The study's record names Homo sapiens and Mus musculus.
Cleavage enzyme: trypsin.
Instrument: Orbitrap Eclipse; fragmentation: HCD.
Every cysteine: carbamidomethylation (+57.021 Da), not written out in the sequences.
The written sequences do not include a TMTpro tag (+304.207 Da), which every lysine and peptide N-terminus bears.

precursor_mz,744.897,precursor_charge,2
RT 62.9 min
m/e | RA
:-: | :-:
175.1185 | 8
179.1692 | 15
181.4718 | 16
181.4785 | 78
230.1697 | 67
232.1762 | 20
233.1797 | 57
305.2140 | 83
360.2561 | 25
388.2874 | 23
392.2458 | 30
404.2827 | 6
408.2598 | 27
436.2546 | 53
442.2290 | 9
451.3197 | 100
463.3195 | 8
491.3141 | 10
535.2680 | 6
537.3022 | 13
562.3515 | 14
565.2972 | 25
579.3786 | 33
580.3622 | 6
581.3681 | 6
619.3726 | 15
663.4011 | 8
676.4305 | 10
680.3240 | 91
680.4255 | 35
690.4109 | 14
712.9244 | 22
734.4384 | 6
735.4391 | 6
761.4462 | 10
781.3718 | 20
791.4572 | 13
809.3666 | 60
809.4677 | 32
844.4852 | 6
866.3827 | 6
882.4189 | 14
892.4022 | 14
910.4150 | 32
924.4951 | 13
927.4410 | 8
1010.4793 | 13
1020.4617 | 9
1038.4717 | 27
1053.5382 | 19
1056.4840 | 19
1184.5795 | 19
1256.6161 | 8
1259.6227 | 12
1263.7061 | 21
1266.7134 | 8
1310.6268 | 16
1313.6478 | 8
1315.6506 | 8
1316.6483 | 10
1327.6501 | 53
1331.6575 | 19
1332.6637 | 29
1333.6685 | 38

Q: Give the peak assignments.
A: 451.3197: y(1)+; 579.3786: y(2)+; 680.4255: y(3)+; 809.4677: y(4)+; 924.4951: y(5)+; 1053.5382: y(6)+; 436.2546: b(1)+; 565.2972: b(2)+; 680.3240: b(3)+; 809.3666: b(4)+; 910.4150: b(5)+; 1038.4717: b(6)+; 562.3515: y(2)-NH3+; 663.4011: y(3)-NH3+; 791.4572: y(4)-H2O+; 892.4022: b(5)-H2O+; 1020.4617: b(6)-H2O+; 408.2598: a(1)+; 537.3022: a(2)+; 781.3718: a(4)+; 882.4189: a(5)+; 1010.4793: a(6)+; 305.2140: tag ion

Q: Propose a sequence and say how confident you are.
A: MEDETQK 0.99